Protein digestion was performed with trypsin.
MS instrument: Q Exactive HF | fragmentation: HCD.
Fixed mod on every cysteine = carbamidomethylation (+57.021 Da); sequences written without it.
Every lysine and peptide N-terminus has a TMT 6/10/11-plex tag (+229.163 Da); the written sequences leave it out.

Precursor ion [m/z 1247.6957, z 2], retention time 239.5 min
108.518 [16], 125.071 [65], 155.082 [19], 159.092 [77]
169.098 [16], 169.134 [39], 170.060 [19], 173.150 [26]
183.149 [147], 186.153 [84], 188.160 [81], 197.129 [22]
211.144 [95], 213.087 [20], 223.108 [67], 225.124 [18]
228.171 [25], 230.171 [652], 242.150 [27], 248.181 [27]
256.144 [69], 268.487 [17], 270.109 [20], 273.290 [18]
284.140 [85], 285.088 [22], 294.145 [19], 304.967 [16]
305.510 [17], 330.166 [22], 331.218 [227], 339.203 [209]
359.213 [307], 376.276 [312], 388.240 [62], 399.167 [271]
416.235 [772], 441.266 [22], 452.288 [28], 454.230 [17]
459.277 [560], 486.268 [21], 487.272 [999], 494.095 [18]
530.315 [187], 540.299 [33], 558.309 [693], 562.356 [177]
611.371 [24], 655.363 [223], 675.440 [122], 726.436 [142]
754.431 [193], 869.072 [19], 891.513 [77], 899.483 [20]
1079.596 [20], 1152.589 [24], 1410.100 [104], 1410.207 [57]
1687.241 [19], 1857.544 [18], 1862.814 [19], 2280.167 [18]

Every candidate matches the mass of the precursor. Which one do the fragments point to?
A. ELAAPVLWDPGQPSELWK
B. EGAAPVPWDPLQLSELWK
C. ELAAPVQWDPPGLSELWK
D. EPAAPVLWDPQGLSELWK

Candidate B, EGAAPVPWDPLQLSELWK. Matched b and y ions per candidate: 5 for A, 11 for B, 5 for C and 5 for D.

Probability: 0.99
Matched peaks: {"159.092": "imm W", "169.098": "internal AP", "169.134": "internal PV-28", "183.149": "internal PL-28", "197.129": "internal PV", "211.144": "internal PL", "213.087": "internal DP", "230.171": "cleaved tag", "242.150": "internal LQ", "256.144": "internal PW-28", "284.140": "internal PW", "330.166": "internal LSE", "331.218": "a1", "339.203": "internal PLQ", "359.213": "b1", "376.276": "y1", "388.240": "a2", "399.167": "internal PWD", "416.235": "b2", "452.288": "internal PLQL", "454.230": "internal DPLQ", "459.277": "a3", "487.272": "b3", "530.315": "a4", "540.299": "b4-18", "558.309": "b4", "562.356": "y2", "655.363": "b5", "675.440": "y3", "726.436": "a6", "754.431": "b6", "891.513": "y5", "1152.589": "b9"}